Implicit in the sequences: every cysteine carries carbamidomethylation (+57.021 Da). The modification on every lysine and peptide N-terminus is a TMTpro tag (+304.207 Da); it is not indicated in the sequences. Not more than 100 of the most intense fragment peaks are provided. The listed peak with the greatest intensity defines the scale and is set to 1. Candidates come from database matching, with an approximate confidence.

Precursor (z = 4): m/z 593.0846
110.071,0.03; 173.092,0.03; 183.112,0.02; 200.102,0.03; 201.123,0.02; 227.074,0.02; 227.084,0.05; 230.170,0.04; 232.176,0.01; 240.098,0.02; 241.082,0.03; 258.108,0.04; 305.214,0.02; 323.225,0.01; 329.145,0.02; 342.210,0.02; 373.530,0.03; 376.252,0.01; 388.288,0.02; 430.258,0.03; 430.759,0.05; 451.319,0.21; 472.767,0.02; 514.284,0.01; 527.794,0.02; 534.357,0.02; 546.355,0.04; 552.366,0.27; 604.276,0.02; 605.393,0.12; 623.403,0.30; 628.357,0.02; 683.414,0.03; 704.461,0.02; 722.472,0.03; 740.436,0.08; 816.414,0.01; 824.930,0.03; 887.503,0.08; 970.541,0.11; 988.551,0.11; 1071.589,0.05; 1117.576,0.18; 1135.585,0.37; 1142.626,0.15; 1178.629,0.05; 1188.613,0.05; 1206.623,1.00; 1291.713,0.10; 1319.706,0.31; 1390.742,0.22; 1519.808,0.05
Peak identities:
mz,ion
451.319,y1 +K
552.366,y2 +T
623.403,y3 +A
722.472,y4 +V
376.252,b1 +A
546.355,b3 +GL
683.414,b4 +H
342.210,b4²⁺
740.436,b5 +G
887.503,b6 +F
988.551,b7 +T
1135.585,b8 +M(+15.99)
1206.623,b9 +A
1319.706,b10 +L
1390.742,b11 +A
534.357,y2-H2O
605.393,y3-H2O
704.461,y4-H2O
970.541,b7-H2O
1071.589,b8-CH4SO
1117.576,b8-H2O
1142.626,b9-CH4SO
1188.613,b9-H2O
1178.629,a9
1291.713,a10
173.092,internal AT
200.102,internal AQ
240.098,internal QE-H2O
258.108,internal QE
329.145,internal AQE
110.071,immonium H
305.214,tag ion
Likeliest peptide: AGLHGFTM(+15.99)ALAQEVATK
Estimated confidence: 0.99
Modified residues: oxidation on M8 | Chemical formula: C93[13C]14H175N23[15N]4O30S | Bonds covered: 14 of 16 | Neutral mass: 2368.309 Da

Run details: Digestion: trypsin. MS used: Orbitrap Exploris 480. The software merged each recognised isotope cluster into one peak at charge 1.